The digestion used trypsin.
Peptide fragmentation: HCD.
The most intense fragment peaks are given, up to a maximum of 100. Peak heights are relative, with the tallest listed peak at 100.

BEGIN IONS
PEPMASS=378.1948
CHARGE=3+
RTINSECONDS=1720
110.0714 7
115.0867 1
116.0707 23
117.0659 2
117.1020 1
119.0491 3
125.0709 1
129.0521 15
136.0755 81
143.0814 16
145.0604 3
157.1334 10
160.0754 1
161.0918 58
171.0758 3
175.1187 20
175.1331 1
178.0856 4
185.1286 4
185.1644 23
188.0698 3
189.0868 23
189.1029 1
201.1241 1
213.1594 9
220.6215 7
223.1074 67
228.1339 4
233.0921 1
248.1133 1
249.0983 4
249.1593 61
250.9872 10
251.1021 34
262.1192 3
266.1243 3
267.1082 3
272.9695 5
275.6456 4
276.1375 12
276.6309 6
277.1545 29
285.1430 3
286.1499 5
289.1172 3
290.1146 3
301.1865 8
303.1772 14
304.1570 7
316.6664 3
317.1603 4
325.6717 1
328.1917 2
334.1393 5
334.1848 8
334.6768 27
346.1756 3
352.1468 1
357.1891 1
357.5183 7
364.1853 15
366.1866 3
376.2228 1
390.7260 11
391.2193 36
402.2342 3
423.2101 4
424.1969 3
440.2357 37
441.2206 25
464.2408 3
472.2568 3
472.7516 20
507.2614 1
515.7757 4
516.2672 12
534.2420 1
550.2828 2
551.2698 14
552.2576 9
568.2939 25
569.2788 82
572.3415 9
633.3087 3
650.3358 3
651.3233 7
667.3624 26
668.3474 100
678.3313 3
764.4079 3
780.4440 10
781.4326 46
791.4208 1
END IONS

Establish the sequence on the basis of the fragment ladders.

The neutral mass is 1131.563 Da for the 3+ precursor at m/z 378.1948.

Stepping through the y ions from the C-terminus, beginning from water plus a proton (19.018):
y1 175.1187: +156.1009 = R
y2 303.1772: +128.0585 = Q
y3 440.2357: +137.0585 = H
y4 569.2788: +129.0431 = possibly E
y5 668.3474: +99.0686 = V
y6 781.4326: +113.0852 = L/I
Last y ion to MH+: 351.14 = an unassigned stretch

Take a proton (1.007) as the start and read the b series from the N-terminus:
b2 189.0868: +188.0795 = tentatively G + M, or S + T, order unknown
b3 352.1468: +163.0600 = Y

Sequence with mass gaps: {188.0795}YLV{129.0431}HQR. Mass does not tell L from I, so L stands for either.

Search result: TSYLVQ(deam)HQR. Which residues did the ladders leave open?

188.0795 = TS (calculated 188.080)
129.0431 = Q(deam) (calculated 129.043)
Whole peptide: calculated 1131.567 Da, measured 1131.563.

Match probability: 95%
Peak identities: {"175.1187": "y1", "303.1772": "y2", "440.2357": "y3", "220.6215": "y3++", "569.2788": "y4", "285.1430": "y4++", "668.3474": "y5", "334.6768": "y5++", "781.4326": "y6", "391.2193": "y6++", "472.7516": "y7++", "516.2672": "y8++", "189.0868": "b2", "352.1468": "b3", "286.1499": "y2-NH3", "423.2101": "y3-NH3", "551.2698": "y4-H2O", "552.2576": "y4-NH3", "276.6309": "y4-NH3++", "651.3233": "y5-NH3", "764.4079": "y6-NH3", "464.2408": "y7-NH3++", "507.2614": "y8-H2O++", "171.0758": "b2-H2O", "334.1393": "b3-H2O", "161.0918": "a2", "185.1644": "int. LV-CO", "213.1594": "int. LV", "223.1074": "int. SY-CO", "233.0921": "int. SY-H2O", "249.1593": "int. YL-CO", "251.1021": "int. SY", "266.1243": "int. HQ", "267.1082": "int. Q(deam)H", "277.1545": "int. YL", "346.1756": "int. SYL-H2O", "364.1853": "int. SYL", "376.2228": "int. YLV", "110.0714": "imm H", "136.0755": "imm Y"}